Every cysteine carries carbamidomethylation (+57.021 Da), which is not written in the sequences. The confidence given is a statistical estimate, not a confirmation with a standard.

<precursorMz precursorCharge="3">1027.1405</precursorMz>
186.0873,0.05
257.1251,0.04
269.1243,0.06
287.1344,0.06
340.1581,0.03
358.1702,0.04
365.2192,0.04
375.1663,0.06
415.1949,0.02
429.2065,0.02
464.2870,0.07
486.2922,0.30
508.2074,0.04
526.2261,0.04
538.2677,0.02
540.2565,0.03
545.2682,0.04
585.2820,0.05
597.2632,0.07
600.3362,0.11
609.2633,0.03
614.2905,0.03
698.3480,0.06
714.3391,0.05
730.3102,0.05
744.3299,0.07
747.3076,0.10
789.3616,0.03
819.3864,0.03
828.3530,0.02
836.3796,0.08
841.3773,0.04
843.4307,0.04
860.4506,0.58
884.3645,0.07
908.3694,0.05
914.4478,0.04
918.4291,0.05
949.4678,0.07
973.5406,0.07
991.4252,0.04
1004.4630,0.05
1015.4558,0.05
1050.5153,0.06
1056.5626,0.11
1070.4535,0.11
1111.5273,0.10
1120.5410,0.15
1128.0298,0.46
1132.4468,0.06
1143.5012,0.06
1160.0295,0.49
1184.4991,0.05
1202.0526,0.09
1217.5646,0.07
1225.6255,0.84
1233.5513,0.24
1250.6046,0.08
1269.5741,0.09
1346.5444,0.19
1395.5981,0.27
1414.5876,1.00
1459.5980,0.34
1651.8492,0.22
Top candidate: ANTAGQAFPQCVFDHWEM[Oxidation]LPYNPLEK (90%)
PTMs: oxidation on M18
Calculated mass: 3078.4004 Da
Explained intensity: 38%
Bond coverage: 10 of 25
Precursor neutral mass: 3078.400 Da
Residues whose order the peaks leave open: A1-N2, Q6-A7, P9-M18, P20-Y21, P23-K26
Peaks accounted for:
186.0873,0.05 b2
257.1251,0.04 internal AGQ
269.1243,0.06 b3-H2O
287.1344,0.06 b3
340.1581,0.03 b4-H2O
358.1702,0.04 b4
365.2192,0.04 ?
375.1663,0.06 internal PYN
415.1949,0.02 b5
429.2065,0.02 ?
464.2870,0.07 ?
486.2922,0.30 y4
508.2074,0.04 ?
526.2261,0.04 b6-NH3
538.2677,0.02 ?
540.2565,0.03 ?
545.2682,0.04 ?
585.2820,0.05 ?
597.2632,0.07 b7-NH3
600.3362,0.11 y5
609.2633,0.03 ?
614.2905,0.03 b7
698.3480,0.06 ?
714.3391,0.05 ?
730.3102,0.05 ?
744.3299,0.07 b8-NH3
747.3076,0.10 internal PQCVFD
789.3616,0.03 ?
819.3864,0.03 ?
828.3530,0.02 ?
836.3796,0.08 ?
841.3773,0.04 b9-NH3
843.4307,0.04 y7-NH3
860.4506,0.58 y7
884.3645,0.07 ?
908.3694,0.05 ?
914.4478,0.04 ?
918.4291,0.05 ?
949.4678,0.07 ?
973.5406,0.07 y8
991.4252,0.04 ?
1004.4630,0.05 ?
1015.4558,0.05 ?
1050.5153,0.06 ?
1056.5626,0.11 ?
1070.4535,0.11 ?
1111.5273,0.10 ?
1120.5410,0.15 ?
1128.0298,0.46 y18-CH4SO(2+)
1132.4468,0.06 ?
1143.5012,0.06 ?
1160.0295,0.49 y18(2+)
1184.4991,0.05 ?
1202.0526,0.09 ?
1217.5646,0.07 ?
1225.6255,0.84 ?
1233.5513,0.24 y19(2+)
1250.6046,0.08 ?
1269.5741,0.09 ?
1346.5444,0.19 ?
1395.5981,0.27 ?
1414.5876,1.00 ?
1459.5980,0.34 ?
1651.8492,0.22 ?

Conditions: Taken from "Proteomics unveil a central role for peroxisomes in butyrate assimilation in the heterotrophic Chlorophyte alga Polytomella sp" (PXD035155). Origin (species): Polytomella sp. SAG 198.80. Total cell proteins stacked in 12% SDS-PAGE, in-gel trypsin digestion; nanoLC-MS/MS on Ultimate 3000 RSLCnano with C18 column (80 min gradient) and Q Exactive HF; label-free MS1 quantification. The sample: strain: SAG 198.80; material: cells; medium: HAP medium with acetate (1 gC/L); time: exponential growth phase. Digestion of the proteins employed trypsin. Spectra from Q Exactive HF.